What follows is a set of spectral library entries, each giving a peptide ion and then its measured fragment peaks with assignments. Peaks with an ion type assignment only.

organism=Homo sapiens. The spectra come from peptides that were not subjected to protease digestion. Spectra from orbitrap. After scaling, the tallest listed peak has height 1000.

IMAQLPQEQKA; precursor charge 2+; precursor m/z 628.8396
- 101.072, 66 [Imm-Q]
- 104.053, 42 [Imm-M]
- 200.103, 161 [int. AQ]
- 203.084, 41 [int. MA]
- 217.137, 568 [a2]
- 226.120, 57 [int. PQ]
- 242.150, 30 [int. QL]
- 245.133, 308 [b2]
- 258.110, 13 [int. QE]
- 313.189, 76 [int. AQL]
- 316.171, 68 [b3]
- 328.200, 18 [y3-H2O]
- 329.183, 30 [y3-NH3]
- 331.145, 127 [int. MAQ]
- 346.209, 41 [y3]
- 350.685, 13 [y6++]
- 355.161, 102 [int. PQE]
- 416.236, 35 [a4]
- 444.228, 144 [b4]
- 457.243, 36 [y4-H2O]
- 475.253, 54 [y4]
- 483.222, 138 [int. PQEQ]
- 557.312, 34 [b5]
- 603.315, 23 [y5]
- 611.319, 132 [int. PQEQK]
- 682.350, 16 [y6-H2O]
- 683.342, 48 [y6-NH3]
- 700.366, 1000 [y6]
- 813.448, 261 [y7]
- 923.491, 27 [y8-H2O]
- 924.479, 90 [y8-NH3]
- 941.507, 70 [y8]
- 995.530, 16 [y9-NH3]
- 1012.542, 471 [y9]
- 1143.589, 84 [y10]
ID confidence: secure, 99%

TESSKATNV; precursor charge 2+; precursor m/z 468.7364
- 72.082, 400 [Imm-V]
- 74.061, 230 [a1]
- 84.045, 36 [Imm-E-H2O]
- 84.082, 112 [Imm-K-NH3]
- 87.056, 27 [Imm-N]
- 102.056, 39 [Imm-E]
- 118.087, 115 [y1]
- 173.093, 27 [int. AT]
- 203.103, 1000 [a2]
- 213.087, 32 [b2-H2O]
- 215.103, 35 [y2-NH3]
- 216.135, 22 [int. SK]
- 231.098, 484 [b2]
- 232.129, 45 [y2]
- 303.167, 42 [int. SSK]
- 318.129, 28 [b3]
- 374.205, 128 [int. SSKA]
- 515.282, 16 [y5-NH3]
- 532.307, 41 [y5]
- 586.283, 44 [b6-H2O]
- 604.295, 40 [b6]
- 619.340, 91 [y6]
- 688.365, 65 [y7-H2O]
- 689.351, 66 [y7-NH3]
- 705.344, 23 [b7]
- 706.375, 629 [y7]
- 801.368, 15 [b8-H2O]
- 802.361, 73 [b8-NH3]
- 817.404, 26 [y8-H2O]
- 819.387, 29 [b8]
ID confidence: secure, 99%

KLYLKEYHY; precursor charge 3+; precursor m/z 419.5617
- 102.056, 112 [Imm-E]
- 110.072, 395 [Imm-H]
- 136.076, 1000 [Imm-Y]
- 182.082, 250 [y1]
- 225.160, 219 [b2-NH3]
- 242.188, 54 [b2]
- 249.161, 440 [int. LY-CO]
- 277.155, 197 [int. LY]
- 301.130, 228 [y2-H2O]
- 319.141, 359 [y2]
- 388.225, 207 [b3-NH3]
- 405.252, 63 [b3]
- 412.164, 88 [int. EYH-H2O]
- 430.172, 167 [int. EYH]
- 482.203, 136 [y3]
- 490.341, 43 [a4]
- 518.335, 43 [b4]
- 534.293, 52 [int. YLKE]
- 558.269, 141 [int. KEYH]
- 593.235, 126 [y4-H2O]
- 611.247, 252 [y4]
- 739.341, 390 [y5]
- 834.412, 180 [y6-H2O]
- 852.426, 374 [y6]
- 1128.577, 281 [y8]
ID confidence: secure, 99%

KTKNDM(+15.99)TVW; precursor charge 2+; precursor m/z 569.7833
- 84.082, 653 [Imm-K-NH3]
- 101.108, 55 [a1]
- 159.092, 140 [Imm-W]
- 205.098, 561 [y1]
- 213.124, 72 [b2-NH3]
- 230.150, 94 [b2]
- 304.164, 100 [y2]
- 418.204, 82 [b7++]
- 587.317, 70 [b5]
- 670.349, 78 [b6-CH4SO]
- 734.349, 76 [b6]
- 817.387, 533 [b7-H2O]
- 835.396, 124 [b7]
- 870.471, 333 [b8-CH4SO]
- 906.471, 1000 [a8]
- 916.458, 285 [b8-H2O]
- 917.446, 86 [b8-NH3]
- 934.466, 310 [b8]
- 1010.461, 38 [y8]
ID confidence: secure, 99%

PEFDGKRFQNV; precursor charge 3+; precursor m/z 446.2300
- 101.070, 442 [Imm-Q]
- 118.087, 383 [y1]
- 120.081, 952 [Imm-F]
- 199.108, 956 [a2]
- 215.103, 87 [y2-NH3]
- 227.103, 1000 [b2]
- 232.131, 72 [y2]
- 374.175, 173 [b3]
- 489.199, 458 [b4]
- 611.292, 118 [y10-H2O++]
- 848.472, 267 [y7]
- 963.490, 149 [y8]
- 1088.506, 152 [b9-NH3]
- 1093.530, 92 [y9-NH3]
- 1105.530, 673 [b9]
- 1110.569, 349 [y9]
- 1239.611, 288 [y10]
ID confidence: probable, 90%

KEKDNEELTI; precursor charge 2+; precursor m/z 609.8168
- 86.097, 867 [Imm-L/I]
- 102.056, 174 [Imm-E]
- 132.102, 289 [y1]
- 215.139, 323 [y2-H2O]
- 233.150, 1000 [y2]
- 240.135, 125 [b2-H2O]
- 244.094, 29 [int. NE]
- 258.145, 30 [b2]
- 328.223, 30 [y3-H2O]
- 386.242, 44 [b3]
- 428.198, 44 [b7-H2O++]
- 428.693, 99 [b7-NH3++]
- 484.737, 34 [b8-H2O++]
- 501.267, 66 [b4]
- 615.315, 34 [b5]
- 727.329, 30 [b6-NH3]
- 744.352, 93 [b6]
- 855.383, 31 [b7-H2O]
- 856.369, 102 [b7-NH3]
- 873.397, 661 [b7]
- 958.482, 327 [a8]
- 968.471, 39 [b8-H2O]
- 969.462, 209 [b8-NH3]
- 986.481, 943 [b8]
- 1059.533, 97 [a9]
- 1069.514, 276 [b9-H2O]
- 1087.530, 412 [b9]
- 1218.620, 329 [precursor]
ID confidence: secure, 99%